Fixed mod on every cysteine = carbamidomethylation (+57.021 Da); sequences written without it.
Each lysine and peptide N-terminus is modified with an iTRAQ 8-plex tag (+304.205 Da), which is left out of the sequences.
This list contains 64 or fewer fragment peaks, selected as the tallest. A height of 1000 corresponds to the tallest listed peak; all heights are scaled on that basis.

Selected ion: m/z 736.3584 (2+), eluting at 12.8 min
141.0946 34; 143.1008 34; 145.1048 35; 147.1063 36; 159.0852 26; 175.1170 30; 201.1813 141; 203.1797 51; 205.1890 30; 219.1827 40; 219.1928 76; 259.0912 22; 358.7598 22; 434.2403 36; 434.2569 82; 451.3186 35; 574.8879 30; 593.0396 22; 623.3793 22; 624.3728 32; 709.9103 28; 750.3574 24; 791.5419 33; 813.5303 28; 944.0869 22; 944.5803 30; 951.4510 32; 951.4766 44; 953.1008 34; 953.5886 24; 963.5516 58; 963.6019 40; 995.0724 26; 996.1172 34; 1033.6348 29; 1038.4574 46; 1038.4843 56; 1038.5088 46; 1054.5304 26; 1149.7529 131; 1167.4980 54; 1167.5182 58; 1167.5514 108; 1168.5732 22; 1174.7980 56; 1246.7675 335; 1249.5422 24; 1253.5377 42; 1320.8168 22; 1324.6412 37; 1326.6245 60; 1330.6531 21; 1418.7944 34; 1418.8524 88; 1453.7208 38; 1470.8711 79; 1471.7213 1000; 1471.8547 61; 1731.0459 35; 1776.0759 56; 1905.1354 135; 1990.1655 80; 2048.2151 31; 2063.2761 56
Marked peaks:
- y1, 175.1170
- y7, 750.3574
- y10, 951.4510
- y11, 1038.4843
- b1, 434.2569
- b9, 1054.5304
Suggested sequence: ESGGSGFGAGWR, probability 90%
Error: -9.2 ppm; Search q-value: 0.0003

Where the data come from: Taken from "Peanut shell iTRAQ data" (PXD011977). Derived from Arachis hypogaea. Sample conditions: run type: fraction series; material: shell; extract: high-pH reversed-phase peptide fraction; itraq channels: mixed treatment conditions. The protein sample was treated with trypsin for digestion. MS instrument: TripleTOF 5600.